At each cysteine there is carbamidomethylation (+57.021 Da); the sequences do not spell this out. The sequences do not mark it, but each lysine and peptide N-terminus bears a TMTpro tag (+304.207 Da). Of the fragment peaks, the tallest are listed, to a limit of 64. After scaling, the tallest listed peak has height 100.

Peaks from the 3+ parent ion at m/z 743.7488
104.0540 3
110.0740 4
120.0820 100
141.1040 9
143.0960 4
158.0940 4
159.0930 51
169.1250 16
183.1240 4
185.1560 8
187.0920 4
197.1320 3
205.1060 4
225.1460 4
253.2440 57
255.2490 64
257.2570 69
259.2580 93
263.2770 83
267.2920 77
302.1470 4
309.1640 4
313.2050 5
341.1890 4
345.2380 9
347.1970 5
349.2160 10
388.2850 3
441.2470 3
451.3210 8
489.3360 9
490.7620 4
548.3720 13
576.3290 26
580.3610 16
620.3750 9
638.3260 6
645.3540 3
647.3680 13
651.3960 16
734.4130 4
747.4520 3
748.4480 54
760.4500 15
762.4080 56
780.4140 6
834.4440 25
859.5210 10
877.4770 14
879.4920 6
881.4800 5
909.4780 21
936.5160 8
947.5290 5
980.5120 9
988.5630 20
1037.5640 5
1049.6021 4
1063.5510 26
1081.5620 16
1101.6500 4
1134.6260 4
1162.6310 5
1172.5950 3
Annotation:
mz,ion
451.3210,y1
580.3610,y2
651.3960,y3
748.4480,y4
879.4920,y5
936.5160,y6
1049.6021,y7
734.4130,y11 2+
576.3290,b3
762.4080,b4
909.4780,b5
980.5120,b6
1081.5620,b7
1063.5510,b7-H2O
1162.6310,b8-H2O
881.4800,a5
104.0540,Imm-M
120.0820,Imm-F
159.0930,Imm-W
Sequence: GVDWFATVIGMPAEK (0.99)
Mods: only the fixed ones
Formula: C91[13C]14H163N19[15N]4O27S
Monoisotopic mass: 2228.2161 Da
Error: +3.8 ppm
Explained intensity: 37%
Bond coverage: 12 of 14
Species: Cricetulus griseus
Observed mass: 2228.225 Da
Likely also present: LAMQEFM[Oxidation]ILPVGASTFR [z=3] - b2 489.3360, b3 620.3750, y6 638.3260, y8 834.4440, b5 877.4770, y9 947.5290

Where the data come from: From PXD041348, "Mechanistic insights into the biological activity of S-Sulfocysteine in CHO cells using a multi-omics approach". The origin of the sample is Cricetulus griseus. Recorded for this sample: run type: fraction series; strain: CHO-K1 GS; material: cells; extract: tryptic peptides, high pH reversed-phase fraction; fraction: fraction 4. Enzyme used for proteolysis: trypsin. The mass spectrometer was timsTOF Pro.